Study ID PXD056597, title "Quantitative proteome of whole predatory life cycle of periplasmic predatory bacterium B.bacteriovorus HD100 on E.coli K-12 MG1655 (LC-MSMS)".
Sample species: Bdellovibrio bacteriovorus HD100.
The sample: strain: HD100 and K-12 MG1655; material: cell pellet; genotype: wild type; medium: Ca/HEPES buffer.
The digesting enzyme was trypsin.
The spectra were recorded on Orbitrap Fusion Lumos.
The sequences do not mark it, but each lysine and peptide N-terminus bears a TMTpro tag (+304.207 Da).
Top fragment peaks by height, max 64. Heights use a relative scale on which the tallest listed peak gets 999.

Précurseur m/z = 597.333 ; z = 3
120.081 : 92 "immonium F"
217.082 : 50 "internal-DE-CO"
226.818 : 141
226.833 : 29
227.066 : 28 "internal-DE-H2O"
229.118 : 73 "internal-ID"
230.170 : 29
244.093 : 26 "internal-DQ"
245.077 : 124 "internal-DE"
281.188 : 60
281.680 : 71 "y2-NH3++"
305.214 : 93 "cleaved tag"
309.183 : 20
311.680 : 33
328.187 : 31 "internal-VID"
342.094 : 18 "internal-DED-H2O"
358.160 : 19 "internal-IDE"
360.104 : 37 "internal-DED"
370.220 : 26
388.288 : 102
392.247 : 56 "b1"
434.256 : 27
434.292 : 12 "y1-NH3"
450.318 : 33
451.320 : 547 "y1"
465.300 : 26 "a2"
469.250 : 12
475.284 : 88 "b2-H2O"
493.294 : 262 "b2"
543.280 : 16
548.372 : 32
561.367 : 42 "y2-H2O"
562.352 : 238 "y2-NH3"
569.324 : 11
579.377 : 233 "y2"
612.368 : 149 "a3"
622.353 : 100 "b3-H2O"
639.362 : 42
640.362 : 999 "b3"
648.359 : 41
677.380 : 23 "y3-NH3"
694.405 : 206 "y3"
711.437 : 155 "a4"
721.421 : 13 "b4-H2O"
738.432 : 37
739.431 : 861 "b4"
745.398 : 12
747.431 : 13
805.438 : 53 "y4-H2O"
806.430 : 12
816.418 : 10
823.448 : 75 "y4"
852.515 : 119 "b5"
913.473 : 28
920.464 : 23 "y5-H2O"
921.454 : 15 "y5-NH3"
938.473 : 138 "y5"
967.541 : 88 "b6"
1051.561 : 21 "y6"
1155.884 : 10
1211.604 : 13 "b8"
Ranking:
1. STFVIDEDQK [0.99]
Backbone bonds with an ion: 9 of 9
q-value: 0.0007